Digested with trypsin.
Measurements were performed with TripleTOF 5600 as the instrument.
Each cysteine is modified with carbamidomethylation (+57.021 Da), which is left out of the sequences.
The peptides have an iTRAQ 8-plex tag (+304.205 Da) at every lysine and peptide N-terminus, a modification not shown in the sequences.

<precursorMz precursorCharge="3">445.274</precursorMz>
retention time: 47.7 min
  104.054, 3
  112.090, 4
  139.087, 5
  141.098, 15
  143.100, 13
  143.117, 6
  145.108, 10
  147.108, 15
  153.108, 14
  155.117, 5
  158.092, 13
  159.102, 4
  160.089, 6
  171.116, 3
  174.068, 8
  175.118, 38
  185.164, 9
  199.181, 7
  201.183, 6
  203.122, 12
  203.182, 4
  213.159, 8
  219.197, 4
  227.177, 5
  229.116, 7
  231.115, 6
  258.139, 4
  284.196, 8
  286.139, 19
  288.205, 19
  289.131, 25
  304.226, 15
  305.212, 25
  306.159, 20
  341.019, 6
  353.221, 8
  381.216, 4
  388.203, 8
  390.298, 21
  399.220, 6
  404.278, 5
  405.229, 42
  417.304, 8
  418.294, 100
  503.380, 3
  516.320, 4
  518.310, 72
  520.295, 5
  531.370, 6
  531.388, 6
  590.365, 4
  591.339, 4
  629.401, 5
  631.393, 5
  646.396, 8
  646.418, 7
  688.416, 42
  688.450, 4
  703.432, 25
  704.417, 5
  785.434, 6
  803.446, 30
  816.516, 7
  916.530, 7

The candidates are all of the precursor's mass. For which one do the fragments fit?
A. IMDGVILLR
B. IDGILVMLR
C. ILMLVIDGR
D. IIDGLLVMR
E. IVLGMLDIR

(D)

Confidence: very strong
What each peak is: 104.054 -> Imm-M, 158.092 -> y1-NH3, 175.118 -> y1, 185.164 -> internal-LV-CO, 199.181 -> internal-LL-CO, 203.122 -> y3^2, 213.159 -> internal-LV, 227.177 -> internal-LL, 231.115 -> internal-VM, 284.196 -> internal-GLL, 286.139 -> internal-IDG, 289.131 -> y2-NH3, 305.212 -> tag ion, 306.159 -> y2, 388.203 -> y3-NH3, 390.298 -> a1, 405.229 -> y3, 418.294 -> b1, 503.380 -> a2, 518.310 -> y4, 531.388 -> b2, 631.393 -> y5, 646.418 -> b3, 688.416 -> y6, 703.432 -> b4, 785.434 -> y7-H2O, 803.446 -> y7, 816.516 -> b5, 916.530 -> y8